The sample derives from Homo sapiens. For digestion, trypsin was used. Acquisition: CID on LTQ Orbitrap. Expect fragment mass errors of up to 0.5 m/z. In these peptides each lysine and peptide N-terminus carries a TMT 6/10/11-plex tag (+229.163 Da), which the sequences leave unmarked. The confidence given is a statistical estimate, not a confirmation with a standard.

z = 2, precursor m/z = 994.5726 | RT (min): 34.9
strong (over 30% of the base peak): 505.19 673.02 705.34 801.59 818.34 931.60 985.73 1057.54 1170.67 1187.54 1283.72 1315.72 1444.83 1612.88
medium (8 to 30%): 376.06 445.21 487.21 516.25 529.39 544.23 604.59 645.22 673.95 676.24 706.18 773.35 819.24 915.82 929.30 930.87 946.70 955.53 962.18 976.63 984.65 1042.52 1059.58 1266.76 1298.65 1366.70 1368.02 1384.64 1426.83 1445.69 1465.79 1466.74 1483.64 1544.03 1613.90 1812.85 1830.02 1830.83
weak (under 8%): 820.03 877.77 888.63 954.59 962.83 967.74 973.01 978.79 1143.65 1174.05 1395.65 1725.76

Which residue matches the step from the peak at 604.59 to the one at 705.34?
The spacing of 100.75 matches threonine (T), whose residue mass is 101.05.

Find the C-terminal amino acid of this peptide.
Lysine, K.

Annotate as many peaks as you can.
376.06 -> y1, 505.19 -> y2, 604.59 -> y3, 705.34 -> y4, 818.34 -> y5, 931.60 -> y6, 1059.58 -> y7, 1187.54 -> y8, 1315.72 -> y9, 1444.83 -> y10, 1544.03 -> y11, 445.21 -> b2, 544.23 -> b3, 801.59 -> b5, 929.30 -> b6, 1057.54 -> b7, 1170.67 -> b8, 1283.72 -> b9, 1384.64 -> b10, 1483.64 -> b11, 1612.88 -> b12, 487.21 -> y2-H2O, 1298.65 -> y9-NH3, 1426.83 -> y10-H2O, 1266.76 -> b9-NH3, 1366.70 -> b10-H2O, 1465.79 -> b11-H2O, 516.25 -> a3, 645.22 -> a4, 773.35 -> a5, 985.73 -> precursor-H2O++, 706.18 -> y4 M+1, 819.24 -> y5 M+1, 1445.69 -> y10 M+1, 1466.74 -> b11-H2O M+1, 1613.90 -> b12 M+1

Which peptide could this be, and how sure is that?
SQVEQQQLITVEK, 0.99